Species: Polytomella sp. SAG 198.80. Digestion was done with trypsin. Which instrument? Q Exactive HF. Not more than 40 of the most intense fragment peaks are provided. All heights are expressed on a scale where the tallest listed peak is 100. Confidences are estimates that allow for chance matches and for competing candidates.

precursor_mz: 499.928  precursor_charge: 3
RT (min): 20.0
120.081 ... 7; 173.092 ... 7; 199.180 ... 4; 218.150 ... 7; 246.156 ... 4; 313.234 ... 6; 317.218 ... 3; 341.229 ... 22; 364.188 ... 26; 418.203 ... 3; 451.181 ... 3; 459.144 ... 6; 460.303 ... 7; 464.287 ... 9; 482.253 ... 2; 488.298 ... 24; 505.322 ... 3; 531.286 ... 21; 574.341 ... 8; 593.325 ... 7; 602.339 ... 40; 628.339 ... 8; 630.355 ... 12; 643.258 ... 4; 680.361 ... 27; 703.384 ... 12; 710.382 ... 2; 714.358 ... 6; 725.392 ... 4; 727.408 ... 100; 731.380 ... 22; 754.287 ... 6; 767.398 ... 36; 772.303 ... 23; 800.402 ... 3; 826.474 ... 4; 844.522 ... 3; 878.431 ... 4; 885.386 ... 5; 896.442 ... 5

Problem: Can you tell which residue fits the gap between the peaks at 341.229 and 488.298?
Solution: Gap of 147.069 observed, consistent with residue mass 147.068 for phenylalanine (F).

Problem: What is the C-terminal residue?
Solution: Lysine, symbol K.

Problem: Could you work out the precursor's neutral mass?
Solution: Result 1496.762 Da; calc: (m/z − 1.00728) × 3.

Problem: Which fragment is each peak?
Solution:
ion	m/z
F immonium	120.081
y2	218.150
a3	313.234
y3	317.218
b3	341.229
int SSEF	451.181
a4	460.303
y4	464.287
b4	488.298
a5	574.341
y5	593.325
b5	602.339
y6	680.361
a6	703.384
b6-17	714.358
b6	731.380
y7	767.398
b7-18	800.402
y8-18	878.431
y8	896.442

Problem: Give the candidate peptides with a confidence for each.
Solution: RAIFNESSEFVAK, almost certain, 99%
Probably co-isolated: TAVPVLGDAR, charge 2, m/z 499.79; its peaks: b2 173.092, y2 246.156, y4 418.203, y5 531.286, y6 630.355, y7 727.408, y8 826.474